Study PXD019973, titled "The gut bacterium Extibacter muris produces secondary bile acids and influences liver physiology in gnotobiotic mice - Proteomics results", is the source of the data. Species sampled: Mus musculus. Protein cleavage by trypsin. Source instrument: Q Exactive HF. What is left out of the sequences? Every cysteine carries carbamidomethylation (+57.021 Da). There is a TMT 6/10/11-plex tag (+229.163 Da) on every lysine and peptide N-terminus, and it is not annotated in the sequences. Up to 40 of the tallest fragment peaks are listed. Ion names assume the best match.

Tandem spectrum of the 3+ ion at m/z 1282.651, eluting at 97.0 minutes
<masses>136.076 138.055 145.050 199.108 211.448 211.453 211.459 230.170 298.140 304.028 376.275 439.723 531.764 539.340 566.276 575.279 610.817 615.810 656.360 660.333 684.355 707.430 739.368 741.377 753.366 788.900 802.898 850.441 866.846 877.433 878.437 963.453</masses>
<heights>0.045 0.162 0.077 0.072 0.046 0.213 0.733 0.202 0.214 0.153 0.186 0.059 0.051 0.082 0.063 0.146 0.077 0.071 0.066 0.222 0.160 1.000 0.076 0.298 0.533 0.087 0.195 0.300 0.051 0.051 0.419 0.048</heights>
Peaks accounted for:
Imm-Y 136.076
intact tag 230.170
int. PEA 298.140
y1 376.275
b6²⁺ 439.723
b8²⁺ 531.764
y2 539.340
b9-H2O²⁺ 566.276
b9²⁺ 575.279
b10-H2O²⁺ 615.810
a4 656.360
b11²⁺ 660.333
b4 684.355
y4 707.430
b5 741.377
b13²⁺ 753.366
b14²⁺ 802.898
a6 850.441
b6 878.437
Peptide call: GYSFGHPSSVAGEVVFNTGLGGYPEALTDPAYK
Confidence: very likely
PTMs: only the fixed ones | Formula: C171[13C]8H263N39[15N]2O53 | Calculated monoisotopic mass: 3844.9354 Da | Intensity explained: 70% | Bonds covered: 11 of 32 | From protein: Carbamoyl-phosphate synthase [ammonia], mitochondrial (Cps1, Q8C196) | Taxon: Mus musculus | Stretches of unproven order: G1-F4, P7-S8, V10-A11, G12-E13, V15-D29, P30-A31